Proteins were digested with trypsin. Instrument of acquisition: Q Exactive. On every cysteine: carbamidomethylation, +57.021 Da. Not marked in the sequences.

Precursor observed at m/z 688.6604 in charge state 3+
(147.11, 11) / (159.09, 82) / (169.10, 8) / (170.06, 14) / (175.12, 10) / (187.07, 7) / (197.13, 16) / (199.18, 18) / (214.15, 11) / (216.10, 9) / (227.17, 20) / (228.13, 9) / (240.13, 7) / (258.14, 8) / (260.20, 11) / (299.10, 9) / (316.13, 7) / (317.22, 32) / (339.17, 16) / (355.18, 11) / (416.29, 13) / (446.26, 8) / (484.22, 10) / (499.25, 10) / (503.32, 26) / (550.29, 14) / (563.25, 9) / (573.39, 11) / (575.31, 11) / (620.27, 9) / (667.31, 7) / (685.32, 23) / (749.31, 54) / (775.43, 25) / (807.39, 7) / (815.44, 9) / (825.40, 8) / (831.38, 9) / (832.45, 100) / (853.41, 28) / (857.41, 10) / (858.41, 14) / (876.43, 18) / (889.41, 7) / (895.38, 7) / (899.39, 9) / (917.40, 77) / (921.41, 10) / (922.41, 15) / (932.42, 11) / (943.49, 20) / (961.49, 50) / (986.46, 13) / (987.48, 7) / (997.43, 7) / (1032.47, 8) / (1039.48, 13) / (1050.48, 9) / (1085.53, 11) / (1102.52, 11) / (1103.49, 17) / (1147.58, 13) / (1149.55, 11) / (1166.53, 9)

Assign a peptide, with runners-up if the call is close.
KESAM(ox)GEPAWEGSGQSVGLK
Confidence in the match: very strong, 99%

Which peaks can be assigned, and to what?
147.11 is y1, 159.09 is immonium W, 169.10 is int. PA, 187.07 is int. GE, 240.13 is b2-H2O, 258.14 is b2, 260.20 is y2, 316.13 is int. WE, 317.22 is y3, 355.18 is int. PAW, 416.29 is y4, 484.22 is int. EPAW, 499.25 is b5-CH4SO, 503.32 is y5, 563.25 is b5, 620.27 is b6, 685.32 is b7-CH4SO, 749.31 is b7, 775.43 is y8, 815.44 is y9-NH3, 832.45 is y9, 853.41 is b9-CH4SO, 889.41 is a9, 899.39 is b9-H2O, 917.40 is b9, 943.49 is y10-H2O, 961.49 is y10, 1039.48 is b10-CH4SO, 1103.49 is b10, 1147.58 is y11

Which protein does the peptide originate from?
Actin-modulator (MEDL_13851, A0A8S3QXW2), residues 30 to 49.